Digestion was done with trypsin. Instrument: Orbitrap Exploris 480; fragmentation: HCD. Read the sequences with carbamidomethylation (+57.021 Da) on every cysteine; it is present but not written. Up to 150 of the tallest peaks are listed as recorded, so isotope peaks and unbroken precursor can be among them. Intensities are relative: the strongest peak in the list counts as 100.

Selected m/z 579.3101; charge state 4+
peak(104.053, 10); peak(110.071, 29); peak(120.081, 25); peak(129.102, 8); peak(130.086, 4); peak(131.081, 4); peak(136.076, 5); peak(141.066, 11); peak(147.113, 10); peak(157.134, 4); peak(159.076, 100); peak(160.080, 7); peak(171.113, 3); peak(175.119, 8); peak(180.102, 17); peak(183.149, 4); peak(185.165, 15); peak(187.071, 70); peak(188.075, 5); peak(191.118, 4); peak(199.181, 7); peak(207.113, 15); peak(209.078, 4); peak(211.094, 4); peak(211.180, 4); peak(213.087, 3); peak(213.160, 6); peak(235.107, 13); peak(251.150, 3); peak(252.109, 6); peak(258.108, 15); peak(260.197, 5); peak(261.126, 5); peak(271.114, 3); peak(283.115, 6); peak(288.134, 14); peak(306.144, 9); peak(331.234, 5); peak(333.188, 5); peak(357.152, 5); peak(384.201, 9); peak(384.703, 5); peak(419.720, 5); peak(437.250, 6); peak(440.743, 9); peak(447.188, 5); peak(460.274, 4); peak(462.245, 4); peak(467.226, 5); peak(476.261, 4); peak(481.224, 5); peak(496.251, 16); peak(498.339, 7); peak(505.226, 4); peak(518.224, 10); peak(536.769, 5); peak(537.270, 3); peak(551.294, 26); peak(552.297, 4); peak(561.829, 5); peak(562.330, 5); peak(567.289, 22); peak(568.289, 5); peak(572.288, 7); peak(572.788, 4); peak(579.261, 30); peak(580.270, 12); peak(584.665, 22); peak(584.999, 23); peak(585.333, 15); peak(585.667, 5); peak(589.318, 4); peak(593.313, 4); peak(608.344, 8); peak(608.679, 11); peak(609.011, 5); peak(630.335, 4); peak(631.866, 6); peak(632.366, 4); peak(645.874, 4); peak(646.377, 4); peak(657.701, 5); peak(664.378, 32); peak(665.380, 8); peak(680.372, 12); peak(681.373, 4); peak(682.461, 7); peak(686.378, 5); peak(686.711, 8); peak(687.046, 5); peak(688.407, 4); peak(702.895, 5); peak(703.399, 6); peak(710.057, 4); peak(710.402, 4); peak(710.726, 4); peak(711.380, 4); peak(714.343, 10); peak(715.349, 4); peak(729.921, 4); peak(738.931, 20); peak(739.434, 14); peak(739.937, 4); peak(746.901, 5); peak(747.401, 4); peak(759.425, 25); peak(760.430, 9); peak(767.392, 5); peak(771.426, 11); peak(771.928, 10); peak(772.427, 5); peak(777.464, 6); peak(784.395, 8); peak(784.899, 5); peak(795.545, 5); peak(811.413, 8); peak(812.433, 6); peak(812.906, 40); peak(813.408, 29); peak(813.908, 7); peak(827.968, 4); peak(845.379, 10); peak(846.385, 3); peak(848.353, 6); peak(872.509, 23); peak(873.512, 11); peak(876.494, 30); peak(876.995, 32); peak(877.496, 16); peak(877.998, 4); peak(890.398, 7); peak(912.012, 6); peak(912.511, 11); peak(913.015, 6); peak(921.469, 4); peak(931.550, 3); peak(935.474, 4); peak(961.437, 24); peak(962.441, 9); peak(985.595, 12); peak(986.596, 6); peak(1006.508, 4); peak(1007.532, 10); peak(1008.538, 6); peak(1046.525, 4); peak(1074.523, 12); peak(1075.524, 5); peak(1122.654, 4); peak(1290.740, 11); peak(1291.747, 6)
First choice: DAASFAPLHNPAHLIGIEEALK
P(correct): 0.99
Modified residues: none
Formula: C105H164N28O31
Monoisotopic mass: 2313.2117 Da
Intensity explained: 51%
Backbone bonds with an ion: 17 of 21
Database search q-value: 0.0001
Residues whose order the peaks leave open: D1-A2, S4-F5, P11-A12, G16-I17
Fragment assignments:
| m/z | ion |
|---|---|
| 110.071 | imm H |
| 120.081 | imm F |
| 129.102 | y1-H2O |
| 130.086 | y1-NH3 |
| 147.113 | y1 |
| 159.076 | a2 |
| 160.080 | a2 iso1 |
| 171.113 | internal IG |
| 187.071 | b2 |
| 188.075 | b2 iso1 |
| 207.113 | internal SF-CO |
| 235.107 | internal SF |
| 251.150 | internal LH |
| 252.109 | internal HN |
| 258.108 | b3 |
| 260.197 | y2 |
| 288.134 | internal ASF-H2O |
| 306.144 | internal ASF |
| 331.234 | y3 |
| 460.274 | y4 |
| 462.245 | internal PLHN |
| 561.829 | y10++ |
| 562.330 | y10++ iso1 |
| 572.288 | y5-NH3 |
| 584.665 | y16+++ |
| 584.999 | y16+++ iso1 |
| 585.333 | y16+++ iso2 |
| 585.667 | y16+++ iso3 |
| 589.318 | y5 |
| 608.344 | y17+++ |
| 608.679 | y17+++ iso1 |
| 609.011 | y17+++ iso2 |
| 630.335 | internal PLHNPA |
| 645.874 | y12++ |
| 646.377 | y12++ iso1 |
| 686.378 | y19+++ |
| 686.711 | y19+++ iso1 |
| 687.046 | y19+++ iso2 |
| 702.895 | y13++ |
| 703.399 | y13++ iso1 |
| 710.057 | y20+++ |
| 759.425 | y7 |
| 760.430 | y7 iso1 |
| 771.426 | y14++ |
| 771.928 | y14++ iso1 |
| 772.427 | y14++ iso2 |
| 827.968 | y15++ |
| 872.509 | y8 |
| 873.512 | y8 iso1 |
| 876.494 | y16++ |
| 876.995 | y16++ iso1 |
| 877.496 | y16++ iso2 |
| 877.998 | y16++ iso3 |
| 912.012 | y17++ |
| 912.511 | y17++ iso1 |
| 913.015 | y17++ iso2 |
| 985.595 | y9 |
| 986.596 | y9 iso1 |
| 1122.654 | y10 |
| 1290.740 | y12 |
| 1291.747 | y12 iso1 |